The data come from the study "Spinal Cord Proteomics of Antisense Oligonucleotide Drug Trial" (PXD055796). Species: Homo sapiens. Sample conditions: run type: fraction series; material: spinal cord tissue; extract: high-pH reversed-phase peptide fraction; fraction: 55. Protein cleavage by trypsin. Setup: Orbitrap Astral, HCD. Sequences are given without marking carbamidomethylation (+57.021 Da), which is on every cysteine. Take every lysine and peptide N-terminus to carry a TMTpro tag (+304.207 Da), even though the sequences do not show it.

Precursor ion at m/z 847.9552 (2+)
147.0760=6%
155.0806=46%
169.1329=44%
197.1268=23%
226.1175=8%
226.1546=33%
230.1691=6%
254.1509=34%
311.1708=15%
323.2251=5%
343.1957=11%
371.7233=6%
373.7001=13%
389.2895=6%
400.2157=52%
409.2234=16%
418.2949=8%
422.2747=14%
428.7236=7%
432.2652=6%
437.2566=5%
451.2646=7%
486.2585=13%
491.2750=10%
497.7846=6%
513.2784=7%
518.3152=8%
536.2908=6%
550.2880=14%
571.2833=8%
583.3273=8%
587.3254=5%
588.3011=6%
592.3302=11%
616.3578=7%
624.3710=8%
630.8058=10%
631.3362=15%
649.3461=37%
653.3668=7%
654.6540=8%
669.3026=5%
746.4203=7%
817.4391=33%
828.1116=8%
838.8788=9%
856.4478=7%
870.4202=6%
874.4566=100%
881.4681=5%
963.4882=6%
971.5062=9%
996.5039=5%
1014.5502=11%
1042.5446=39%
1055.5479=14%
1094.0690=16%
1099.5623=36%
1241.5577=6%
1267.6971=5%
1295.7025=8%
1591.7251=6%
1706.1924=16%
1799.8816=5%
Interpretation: GETGPAGPAGPVGPVGA (near certain)
Modified residues: only the fixed ones
Monoisotopic mass: 1693.8960 Da
Explained intensity: 61%
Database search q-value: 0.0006
Protein: Collagen alpha-1(I) chain (COL1A1, P02452)
Residues: 1067-1083
Observed mass: 1693.896 Da
Order taken from the database: G1-E2, P5-A6, P11-V12, P14-V15, G16-A17
Identified fragments:
mz,ion
147.0760,y2
155.0806,int GP
169.1329,int PV-CO
197.1268,int PV
226.1175,int GPA
254.1509,int GPV
311.1708,int GPVG
343.1957,y4
400.2157,y5
491.2750,b2
592.3302,b3
631.3362,b4-H2O
649.3461,b4
653.3668,y8
817.4391,b6
856.4478,b7-H2O
874.4566,b7
971.5062,b8
1014.5502,a9
1042.5446,b9
1099.5623,b10
1267.6971,a12
1295.7025,b12